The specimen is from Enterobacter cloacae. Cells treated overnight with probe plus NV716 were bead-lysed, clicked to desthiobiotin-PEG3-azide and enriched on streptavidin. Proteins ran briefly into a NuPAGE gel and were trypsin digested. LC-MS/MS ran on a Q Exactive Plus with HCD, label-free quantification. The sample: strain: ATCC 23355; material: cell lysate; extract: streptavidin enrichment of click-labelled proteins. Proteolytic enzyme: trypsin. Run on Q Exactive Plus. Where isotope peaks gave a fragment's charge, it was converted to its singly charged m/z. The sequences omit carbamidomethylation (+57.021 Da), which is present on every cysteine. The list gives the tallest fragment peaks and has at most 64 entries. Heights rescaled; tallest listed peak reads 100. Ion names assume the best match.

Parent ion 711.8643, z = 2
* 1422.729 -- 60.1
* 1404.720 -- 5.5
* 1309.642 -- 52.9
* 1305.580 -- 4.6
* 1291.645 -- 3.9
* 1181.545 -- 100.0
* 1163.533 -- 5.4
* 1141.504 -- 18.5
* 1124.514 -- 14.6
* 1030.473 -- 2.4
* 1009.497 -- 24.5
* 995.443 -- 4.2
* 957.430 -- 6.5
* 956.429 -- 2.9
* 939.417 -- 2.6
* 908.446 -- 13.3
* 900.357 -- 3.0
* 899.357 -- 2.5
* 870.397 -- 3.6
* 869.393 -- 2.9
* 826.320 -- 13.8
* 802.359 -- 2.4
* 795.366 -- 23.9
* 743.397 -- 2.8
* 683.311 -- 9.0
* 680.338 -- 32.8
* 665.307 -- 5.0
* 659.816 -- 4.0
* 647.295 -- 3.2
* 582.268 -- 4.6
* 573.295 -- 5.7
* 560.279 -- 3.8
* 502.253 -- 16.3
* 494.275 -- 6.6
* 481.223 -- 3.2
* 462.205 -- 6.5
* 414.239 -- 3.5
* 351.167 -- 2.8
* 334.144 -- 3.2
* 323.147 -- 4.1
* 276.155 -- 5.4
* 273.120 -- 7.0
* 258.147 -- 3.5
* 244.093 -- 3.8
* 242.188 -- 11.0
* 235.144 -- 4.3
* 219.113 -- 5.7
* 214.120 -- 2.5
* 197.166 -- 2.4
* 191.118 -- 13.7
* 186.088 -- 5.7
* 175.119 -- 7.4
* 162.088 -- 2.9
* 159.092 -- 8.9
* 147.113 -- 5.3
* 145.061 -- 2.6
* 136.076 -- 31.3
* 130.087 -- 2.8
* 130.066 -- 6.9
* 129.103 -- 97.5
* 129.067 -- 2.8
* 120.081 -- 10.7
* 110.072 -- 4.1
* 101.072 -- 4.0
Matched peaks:
* 175.119 = y1 +R
* 494.275 = y4 +TAF
* 680.338 = y6 +GE
* 795.366 = y7 +D
* 908.446 = y8 +L
* 1009.497 = y9 +T
* 1124.514 = y10 +D
* 1181.545 = y11 +G
* 1309.642 = y12 +K
* 242.188 = b2 +LK
* 414.239 = b4 +GD
* 743.397 = b7 +TLD
* 1163.533 = y11-H2O
* 582.268 = y11-H2O 2+
* 1422.729 = parent
* 191.118 = int AF-CO
* 219.113 = int AF
* 120.081 = Imm-F
Sequences that fit:
1) LKGDTLDGETAFR, probability 99%
Modifications: none
Monoisotopic mass: 1421.7151 Da
Matched intensity: 53%
Cleavages seen: 9 of 12
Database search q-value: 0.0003
Protein: Alanine--tRNA ligase (alaS, A0A7H8UDQ4)
Residues: 385-397
Measured neutral mass: 1421.714 Da